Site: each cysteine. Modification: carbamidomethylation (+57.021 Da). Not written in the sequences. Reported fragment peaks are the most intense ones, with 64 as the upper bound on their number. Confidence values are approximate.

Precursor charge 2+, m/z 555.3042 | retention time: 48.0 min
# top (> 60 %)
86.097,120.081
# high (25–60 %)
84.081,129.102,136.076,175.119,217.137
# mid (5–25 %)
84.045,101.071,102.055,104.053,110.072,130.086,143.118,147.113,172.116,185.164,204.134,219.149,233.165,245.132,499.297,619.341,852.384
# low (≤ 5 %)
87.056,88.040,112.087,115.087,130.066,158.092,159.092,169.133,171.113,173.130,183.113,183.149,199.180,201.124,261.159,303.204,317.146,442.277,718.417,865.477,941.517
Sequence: MIFVGSTAVGK, probability 99%
Molecular formula: C50H84N12O14S; Monoisotopic mass: 1108.5951 Da; Precursor mass error: -1.1 ppm; Matched intensity: 69%; Bonds covered: 6 of 10; Measured neutral mass: 1108.594 Da; Order not shown by the fragments: M1-I2, G5-A8
Fragment assignments: L/I immonium at 86.097; F immonium at 120.081; a2 at 217.137; K-NH3 immonium at 84.081; y1-H2O at 129.102; internal-AV-CO at 143.118; M immonium at 104.053; b2 at 245.132; y7 at 619.341; y1 at 147.113; y1-NH3 at 130.086; y2 at 204.134; internal-IF-CO at 233.165; internal-AV at 171.113; y9 at 865.477; internal-GSTA at 317.146; y3 at 303.204; y8 at 718.417; internal-IF at 261.159

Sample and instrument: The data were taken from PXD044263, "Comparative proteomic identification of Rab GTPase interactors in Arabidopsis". The sample material stems from Arabidopsis thaliana. Sample details: strain: Col-0; material: roots; treatment: naphthyl acetic acid; dose: 5 µM; time: 3 days after treatment (17 days growth); medium: 0.3x Murashige and Skoog, 1% sucrose, liquid; extract: anti-GFP co-immunoprecipitation of crosslinked microsomes. Proteins were proteolysed with trypsin. The measurements were made on Q Exactive.